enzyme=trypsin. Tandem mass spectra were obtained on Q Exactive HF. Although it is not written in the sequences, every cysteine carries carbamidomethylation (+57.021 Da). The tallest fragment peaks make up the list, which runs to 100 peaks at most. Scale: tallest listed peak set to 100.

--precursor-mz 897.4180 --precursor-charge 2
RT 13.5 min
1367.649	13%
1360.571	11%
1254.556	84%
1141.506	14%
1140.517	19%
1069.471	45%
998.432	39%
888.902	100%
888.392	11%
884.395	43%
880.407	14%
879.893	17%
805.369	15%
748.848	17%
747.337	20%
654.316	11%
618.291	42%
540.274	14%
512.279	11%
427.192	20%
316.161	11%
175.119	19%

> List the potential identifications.
1. SPNQLNAANHEGSGGNAR [0.99]

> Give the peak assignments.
{"y(1)": 175.119, "b(4)": 427.192, "a(5)": 512.279, "b(5)": 540.274, "y(7)": 618.291, "b(6)": 654.316, "y(8)": 747.337, "y(16)++": 805.369, "y(9)": 884.395, "p-NH3++": 888.902, "y(10)": 998.432, "y(11)": 1069.471, "y(12)": 1140.517, "y(13)": 1254.556, "b(14)-NH3": 1360.571, "y(14)": 1367.649}

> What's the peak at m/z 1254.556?
The ion at m/z 1254.556 is y(13), corresponding to the last 13 residues (NAANHEGSGGNAR), charge 1+.

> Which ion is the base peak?
What appears at m/z 888.902 is p-NH3++, namely the whole peptide after loss of ammonia.

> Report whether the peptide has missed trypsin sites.
There are none.

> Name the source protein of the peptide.
BAT2 N-terminal domain-containing protein (A0A7M7QR89), residues 1626 to 1643; the same sequence is also encoded elsewhere (other genes: 21).